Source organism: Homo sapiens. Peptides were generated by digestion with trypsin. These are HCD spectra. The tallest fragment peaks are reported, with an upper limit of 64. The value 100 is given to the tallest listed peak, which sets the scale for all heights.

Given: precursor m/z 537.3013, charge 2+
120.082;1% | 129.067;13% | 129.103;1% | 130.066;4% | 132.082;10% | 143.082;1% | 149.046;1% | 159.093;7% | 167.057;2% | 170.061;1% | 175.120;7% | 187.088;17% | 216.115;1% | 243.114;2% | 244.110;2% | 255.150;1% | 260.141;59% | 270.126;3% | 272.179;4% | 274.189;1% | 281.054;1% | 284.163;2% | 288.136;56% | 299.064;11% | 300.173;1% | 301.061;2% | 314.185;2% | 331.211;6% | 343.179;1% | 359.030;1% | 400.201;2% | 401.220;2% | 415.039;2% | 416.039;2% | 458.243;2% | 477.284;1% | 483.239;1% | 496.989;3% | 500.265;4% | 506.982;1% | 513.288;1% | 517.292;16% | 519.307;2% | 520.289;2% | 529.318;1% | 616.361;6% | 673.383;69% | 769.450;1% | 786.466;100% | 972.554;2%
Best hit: TWLGVWGVR, almost certain
Molecular formula: C52H76N14O11; Share of listed intensity explained: 79%; Protein: ATPase inhibitor, mitochondrial (ATP5IF1, Q9UII2); Location: 10-18
Annotated peaks: 786.466 (y7); 673.383 (y6); 260.141 (a2); 288.136 (b2); 517.292 (y4); 159.093 (imm. W); 175.120 (y1); 331.211 (y3); 616.361 (y5); 500.265 (y4-NH3); 270.126 (b2-H2O); 314.185 (y3-NH3); 244.110 (internal WG); 401.220 (b3); 972.554 (y8); 400.201 (internal GVWG); 458.243 (b4); 216.115 (internal WG-CO); 300.173 (y5-NH3(2+)); 343.179 (internal GVW); 274.189 (y2)